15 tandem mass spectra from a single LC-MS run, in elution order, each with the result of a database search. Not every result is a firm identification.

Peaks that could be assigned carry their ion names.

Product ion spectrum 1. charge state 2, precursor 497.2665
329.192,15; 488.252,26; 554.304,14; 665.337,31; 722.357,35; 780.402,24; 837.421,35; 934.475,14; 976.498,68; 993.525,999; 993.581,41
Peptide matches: unknown

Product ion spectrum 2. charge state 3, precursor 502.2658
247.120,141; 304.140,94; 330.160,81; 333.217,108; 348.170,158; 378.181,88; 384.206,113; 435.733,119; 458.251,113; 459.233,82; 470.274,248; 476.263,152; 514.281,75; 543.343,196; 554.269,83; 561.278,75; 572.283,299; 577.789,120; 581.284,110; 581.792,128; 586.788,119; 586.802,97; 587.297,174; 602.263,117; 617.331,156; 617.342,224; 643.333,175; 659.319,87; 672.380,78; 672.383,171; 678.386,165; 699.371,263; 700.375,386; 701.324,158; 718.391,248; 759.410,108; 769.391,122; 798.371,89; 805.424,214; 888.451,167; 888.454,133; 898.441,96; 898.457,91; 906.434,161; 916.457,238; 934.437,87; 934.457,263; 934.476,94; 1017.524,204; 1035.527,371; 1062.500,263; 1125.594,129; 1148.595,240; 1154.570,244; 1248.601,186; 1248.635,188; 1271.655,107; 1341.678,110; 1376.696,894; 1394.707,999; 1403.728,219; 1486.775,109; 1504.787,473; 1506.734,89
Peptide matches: unassigned

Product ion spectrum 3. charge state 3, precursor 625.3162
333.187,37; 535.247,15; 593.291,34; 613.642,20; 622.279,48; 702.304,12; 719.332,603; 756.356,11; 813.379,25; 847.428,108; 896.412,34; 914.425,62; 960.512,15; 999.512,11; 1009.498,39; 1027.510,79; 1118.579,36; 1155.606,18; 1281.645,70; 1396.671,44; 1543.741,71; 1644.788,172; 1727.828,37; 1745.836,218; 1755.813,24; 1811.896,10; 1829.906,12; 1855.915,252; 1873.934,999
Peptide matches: no reliable match

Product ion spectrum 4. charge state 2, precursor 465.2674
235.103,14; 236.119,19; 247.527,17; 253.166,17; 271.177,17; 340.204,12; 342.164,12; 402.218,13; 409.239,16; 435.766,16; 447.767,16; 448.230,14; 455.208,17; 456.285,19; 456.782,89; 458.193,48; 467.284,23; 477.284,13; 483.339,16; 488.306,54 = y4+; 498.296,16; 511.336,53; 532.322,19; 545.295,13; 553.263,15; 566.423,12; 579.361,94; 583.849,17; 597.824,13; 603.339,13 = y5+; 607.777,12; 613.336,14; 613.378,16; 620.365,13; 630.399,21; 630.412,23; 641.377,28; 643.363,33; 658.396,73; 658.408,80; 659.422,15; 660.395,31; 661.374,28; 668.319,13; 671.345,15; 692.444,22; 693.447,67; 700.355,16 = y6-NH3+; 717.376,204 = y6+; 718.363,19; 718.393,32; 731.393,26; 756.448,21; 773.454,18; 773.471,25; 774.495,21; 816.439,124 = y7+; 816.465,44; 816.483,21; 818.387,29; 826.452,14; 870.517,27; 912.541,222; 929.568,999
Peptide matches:
1. LVNDLDLK, probability 80%

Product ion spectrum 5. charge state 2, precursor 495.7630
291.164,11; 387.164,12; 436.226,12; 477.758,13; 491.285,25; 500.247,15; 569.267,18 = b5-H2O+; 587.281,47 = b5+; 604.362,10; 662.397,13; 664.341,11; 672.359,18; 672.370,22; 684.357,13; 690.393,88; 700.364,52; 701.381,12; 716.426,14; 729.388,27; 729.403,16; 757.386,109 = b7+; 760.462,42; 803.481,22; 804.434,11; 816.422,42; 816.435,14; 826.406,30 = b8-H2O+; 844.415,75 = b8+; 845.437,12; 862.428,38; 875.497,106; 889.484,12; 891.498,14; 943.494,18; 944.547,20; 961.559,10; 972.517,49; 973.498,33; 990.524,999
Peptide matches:
1. AC[Carbamidomethyl]RQAGLSK, probability 40%

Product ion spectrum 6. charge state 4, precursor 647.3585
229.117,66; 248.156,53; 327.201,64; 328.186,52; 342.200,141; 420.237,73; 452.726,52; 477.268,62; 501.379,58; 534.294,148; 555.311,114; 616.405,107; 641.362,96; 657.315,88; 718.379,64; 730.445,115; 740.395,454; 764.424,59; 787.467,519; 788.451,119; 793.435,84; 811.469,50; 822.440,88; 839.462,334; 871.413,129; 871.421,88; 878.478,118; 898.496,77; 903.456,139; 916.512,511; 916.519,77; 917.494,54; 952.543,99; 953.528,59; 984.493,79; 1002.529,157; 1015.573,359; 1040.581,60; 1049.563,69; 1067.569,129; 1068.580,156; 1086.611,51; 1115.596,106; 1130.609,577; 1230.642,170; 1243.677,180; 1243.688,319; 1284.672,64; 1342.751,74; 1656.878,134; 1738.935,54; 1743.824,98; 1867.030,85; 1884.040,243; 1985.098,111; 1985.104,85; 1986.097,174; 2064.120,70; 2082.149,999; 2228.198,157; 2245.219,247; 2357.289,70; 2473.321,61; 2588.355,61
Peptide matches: none found
Seems to contain ions of: LDIYPTKVEGQVINVEGNDKILK/4 at m/z 647.11, with 229.117 (b2+), 342.200 (b3+), 501.379 (y4+), 616.405 (y5+), 730.445 (y6+), 787.467 (y7+), 916.512 (y8+), 1015.573 (y9+)

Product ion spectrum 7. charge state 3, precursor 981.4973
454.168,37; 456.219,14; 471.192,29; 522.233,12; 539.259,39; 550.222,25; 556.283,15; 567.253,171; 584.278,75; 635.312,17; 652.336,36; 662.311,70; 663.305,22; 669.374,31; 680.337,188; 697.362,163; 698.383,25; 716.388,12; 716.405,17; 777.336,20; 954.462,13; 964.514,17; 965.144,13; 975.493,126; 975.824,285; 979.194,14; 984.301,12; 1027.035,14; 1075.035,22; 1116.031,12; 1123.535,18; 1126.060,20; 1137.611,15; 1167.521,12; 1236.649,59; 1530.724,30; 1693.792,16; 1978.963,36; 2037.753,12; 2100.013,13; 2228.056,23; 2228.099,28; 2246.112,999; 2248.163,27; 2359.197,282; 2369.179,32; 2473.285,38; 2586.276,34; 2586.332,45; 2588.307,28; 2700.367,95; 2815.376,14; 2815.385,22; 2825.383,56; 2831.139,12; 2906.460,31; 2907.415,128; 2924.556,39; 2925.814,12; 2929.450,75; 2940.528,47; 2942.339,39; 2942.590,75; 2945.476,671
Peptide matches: unknown
Seems to contain ions of: QNNNLIPGIATLYPHKYDIDANNQSK/3 at m/z 981.17, with 471.192 (b4+), 584.278 (b5+), 697.362 (b6+), 964.514 (b9+), 1167.521 (y10+)

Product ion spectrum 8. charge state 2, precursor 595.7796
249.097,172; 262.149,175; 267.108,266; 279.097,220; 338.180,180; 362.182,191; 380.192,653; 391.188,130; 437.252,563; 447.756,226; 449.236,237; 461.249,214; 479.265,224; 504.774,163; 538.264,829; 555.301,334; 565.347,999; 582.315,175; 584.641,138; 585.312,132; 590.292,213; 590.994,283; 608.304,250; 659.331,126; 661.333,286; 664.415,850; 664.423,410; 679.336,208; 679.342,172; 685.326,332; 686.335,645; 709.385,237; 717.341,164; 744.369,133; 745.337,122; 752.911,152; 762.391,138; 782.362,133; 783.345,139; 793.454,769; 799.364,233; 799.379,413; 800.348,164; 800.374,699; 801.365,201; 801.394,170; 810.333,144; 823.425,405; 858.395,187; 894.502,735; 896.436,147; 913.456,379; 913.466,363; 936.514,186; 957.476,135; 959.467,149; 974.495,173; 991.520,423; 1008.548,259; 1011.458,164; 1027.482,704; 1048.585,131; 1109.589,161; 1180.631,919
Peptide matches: no confident match
Seems to contain ions of: EHLVEATNTEVKVYR/3 at m/z 596.65, with 267.108 (b2+), 338.180 (y2+), 380.192 (b3+), 437.252 (y3+), 479.265 (b4+), 565.347 (y4+), 608.304 (b5+), 664.415 (y5+), 679.342 (b6+), 793.454 (y6+), 894.502 (y7+), 1008.548 (y8+), 1109.589 (y9+), 1180.631 (y10+)

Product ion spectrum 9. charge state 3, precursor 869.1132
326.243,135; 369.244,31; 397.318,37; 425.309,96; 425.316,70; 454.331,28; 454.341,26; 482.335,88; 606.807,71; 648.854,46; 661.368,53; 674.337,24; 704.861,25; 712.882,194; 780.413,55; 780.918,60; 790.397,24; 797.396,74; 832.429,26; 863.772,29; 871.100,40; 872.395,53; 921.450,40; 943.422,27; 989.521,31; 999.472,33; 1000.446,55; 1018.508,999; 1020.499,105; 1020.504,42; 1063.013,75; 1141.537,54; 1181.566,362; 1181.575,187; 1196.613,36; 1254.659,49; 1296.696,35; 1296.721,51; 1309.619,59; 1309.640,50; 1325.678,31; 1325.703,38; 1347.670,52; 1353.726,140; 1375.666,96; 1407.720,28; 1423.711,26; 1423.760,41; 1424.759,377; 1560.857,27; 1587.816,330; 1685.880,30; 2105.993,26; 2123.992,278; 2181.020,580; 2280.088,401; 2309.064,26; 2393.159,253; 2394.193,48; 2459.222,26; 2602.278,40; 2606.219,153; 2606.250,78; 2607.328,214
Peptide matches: no peptide assigned

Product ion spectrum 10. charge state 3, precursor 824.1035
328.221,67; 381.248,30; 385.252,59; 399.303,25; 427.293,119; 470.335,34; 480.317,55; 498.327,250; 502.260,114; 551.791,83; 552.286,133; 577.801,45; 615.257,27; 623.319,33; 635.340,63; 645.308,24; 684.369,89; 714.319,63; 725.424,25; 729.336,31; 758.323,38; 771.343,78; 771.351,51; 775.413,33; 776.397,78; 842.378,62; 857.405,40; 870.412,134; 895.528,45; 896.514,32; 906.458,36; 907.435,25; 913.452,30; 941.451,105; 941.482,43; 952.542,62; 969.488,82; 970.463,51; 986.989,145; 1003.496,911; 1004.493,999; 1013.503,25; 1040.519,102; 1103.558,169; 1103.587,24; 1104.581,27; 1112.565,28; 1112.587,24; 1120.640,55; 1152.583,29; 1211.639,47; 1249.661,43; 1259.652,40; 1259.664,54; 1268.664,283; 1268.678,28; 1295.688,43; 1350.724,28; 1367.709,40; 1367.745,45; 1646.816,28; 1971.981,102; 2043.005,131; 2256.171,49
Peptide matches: unknown
Seems to contain ions of: TLIVAPQTAGC[Carbamidomethyl]VGVVPMQC[Carbamidomethyl]LQVK/3 at m/z 823.76, with 328.221 (b3+), 427.293 (b4+), 498.327 (b5+), 775.413 (y6+), 895.528 (b9+), 906.458 (y7+), 952.542 (b10+), 1211.639 (b12+), 1268.664 (b13+), 1971.981 (y18+)

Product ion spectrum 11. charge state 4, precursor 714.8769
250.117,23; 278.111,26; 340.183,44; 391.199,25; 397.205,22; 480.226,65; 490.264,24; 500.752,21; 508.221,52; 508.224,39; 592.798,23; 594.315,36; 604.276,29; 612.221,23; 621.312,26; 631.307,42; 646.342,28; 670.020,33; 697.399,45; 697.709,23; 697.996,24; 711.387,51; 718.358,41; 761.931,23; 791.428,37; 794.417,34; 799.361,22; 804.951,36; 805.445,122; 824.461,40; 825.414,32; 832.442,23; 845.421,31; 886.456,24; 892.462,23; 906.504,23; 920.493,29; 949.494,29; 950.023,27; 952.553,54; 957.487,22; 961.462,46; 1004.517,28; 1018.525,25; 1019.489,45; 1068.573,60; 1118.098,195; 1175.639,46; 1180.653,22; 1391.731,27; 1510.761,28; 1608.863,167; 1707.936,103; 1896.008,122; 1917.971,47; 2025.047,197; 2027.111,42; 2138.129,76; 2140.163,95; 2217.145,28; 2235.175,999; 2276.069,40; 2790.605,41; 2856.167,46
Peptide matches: unidentified

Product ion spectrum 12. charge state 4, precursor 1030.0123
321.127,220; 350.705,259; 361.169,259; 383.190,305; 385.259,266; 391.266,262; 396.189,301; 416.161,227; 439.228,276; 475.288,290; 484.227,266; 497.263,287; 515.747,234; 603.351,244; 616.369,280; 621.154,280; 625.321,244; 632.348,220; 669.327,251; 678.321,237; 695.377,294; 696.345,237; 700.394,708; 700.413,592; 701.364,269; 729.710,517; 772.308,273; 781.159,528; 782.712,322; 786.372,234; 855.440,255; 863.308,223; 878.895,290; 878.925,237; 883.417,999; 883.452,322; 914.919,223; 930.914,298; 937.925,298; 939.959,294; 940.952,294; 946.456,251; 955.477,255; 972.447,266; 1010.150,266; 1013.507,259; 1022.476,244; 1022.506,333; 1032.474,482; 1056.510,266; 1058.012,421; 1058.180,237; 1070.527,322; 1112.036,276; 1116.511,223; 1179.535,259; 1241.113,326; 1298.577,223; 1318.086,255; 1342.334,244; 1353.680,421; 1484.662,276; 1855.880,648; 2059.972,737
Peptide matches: not identified

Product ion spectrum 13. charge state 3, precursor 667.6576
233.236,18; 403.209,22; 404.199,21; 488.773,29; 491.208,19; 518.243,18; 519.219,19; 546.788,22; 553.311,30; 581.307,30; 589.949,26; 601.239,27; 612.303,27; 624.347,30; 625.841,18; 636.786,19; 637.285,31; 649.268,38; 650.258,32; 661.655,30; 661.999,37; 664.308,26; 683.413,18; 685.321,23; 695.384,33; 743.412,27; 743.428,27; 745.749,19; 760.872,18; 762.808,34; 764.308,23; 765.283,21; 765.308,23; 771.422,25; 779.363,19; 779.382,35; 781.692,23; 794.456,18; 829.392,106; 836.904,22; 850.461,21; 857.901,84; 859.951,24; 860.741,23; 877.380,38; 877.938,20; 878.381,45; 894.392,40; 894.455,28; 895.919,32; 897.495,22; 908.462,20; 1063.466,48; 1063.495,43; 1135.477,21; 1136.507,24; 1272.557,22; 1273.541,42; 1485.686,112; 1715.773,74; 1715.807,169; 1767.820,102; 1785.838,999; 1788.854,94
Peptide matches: none found
Seems to contain ions of: TIAGTATLHAWIDMDGNGR/3 at m/z 667.32, with 649.268 (y6+), 877.380 (y8+), 1063.466 (y9+), 1485.686 (y13+), 1785.838 (y17+)

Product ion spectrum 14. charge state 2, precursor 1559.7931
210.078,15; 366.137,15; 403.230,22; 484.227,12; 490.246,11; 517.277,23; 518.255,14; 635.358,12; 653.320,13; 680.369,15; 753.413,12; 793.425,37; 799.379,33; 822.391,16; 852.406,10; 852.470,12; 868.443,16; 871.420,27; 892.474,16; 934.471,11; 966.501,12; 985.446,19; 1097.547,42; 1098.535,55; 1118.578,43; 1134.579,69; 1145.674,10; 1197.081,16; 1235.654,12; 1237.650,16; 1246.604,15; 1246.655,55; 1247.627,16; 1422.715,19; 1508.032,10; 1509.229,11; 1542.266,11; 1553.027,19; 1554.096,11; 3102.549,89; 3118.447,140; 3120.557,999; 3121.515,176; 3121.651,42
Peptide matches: unassigned
Seems to contain ions of: AGFYGGVFANIPVASSFSVQPEVLYNGAGAK/2 at m/z 1559.29, with 403.230 (y5+), 517.277 (y6+), 793.425 (y8+), 799.379 (b8+), 1097.547 (b11+), 1118.578 (y11+)

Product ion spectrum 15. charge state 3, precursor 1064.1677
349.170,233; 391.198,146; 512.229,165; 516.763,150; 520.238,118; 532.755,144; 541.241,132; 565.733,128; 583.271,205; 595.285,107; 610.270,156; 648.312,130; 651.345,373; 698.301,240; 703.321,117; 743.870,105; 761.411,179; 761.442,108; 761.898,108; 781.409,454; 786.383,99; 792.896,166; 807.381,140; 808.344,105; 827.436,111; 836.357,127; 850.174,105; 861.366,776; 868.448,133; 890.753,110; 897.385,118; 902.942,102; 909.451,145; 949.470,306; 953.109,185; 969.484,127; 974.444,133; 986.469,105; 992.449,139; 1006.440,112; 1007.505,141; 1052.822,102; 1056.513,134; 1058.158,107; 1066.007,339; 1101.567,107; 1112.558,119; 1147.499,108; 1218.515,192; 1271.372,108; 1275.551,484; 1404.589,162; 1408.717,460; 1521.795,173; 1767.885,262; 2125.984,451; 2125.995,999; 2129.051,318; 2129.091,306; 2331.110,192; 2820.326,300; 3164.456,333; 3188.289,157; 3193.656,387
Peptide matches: no confident match
Seems to contain ions of: LTTPYGTFNTQAIIYTQGASQAYDAYDSK/3 at m/z 1063.51, with 349.170 (y3+), 583.271 (y5+), 698.301 (y6+), 861.366 (y7+), 1275.551 (y12+), 1408.717 (b13+), 1521.795 (b14+), 2129.051 (b20+)

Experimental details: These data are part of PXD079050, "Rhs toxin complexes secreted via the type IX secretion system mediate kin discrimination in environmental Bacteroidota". Sample species: Chryseobacterium nematophagum. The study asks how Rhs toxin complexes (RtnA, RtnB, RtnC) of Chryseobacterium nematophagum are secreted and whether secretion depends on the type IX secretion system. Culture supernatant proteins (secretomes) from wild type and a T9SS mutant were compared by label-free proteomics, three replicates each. For digestion, trypsin was used. The mass spectrometer used for acquisition was timsTOF HT.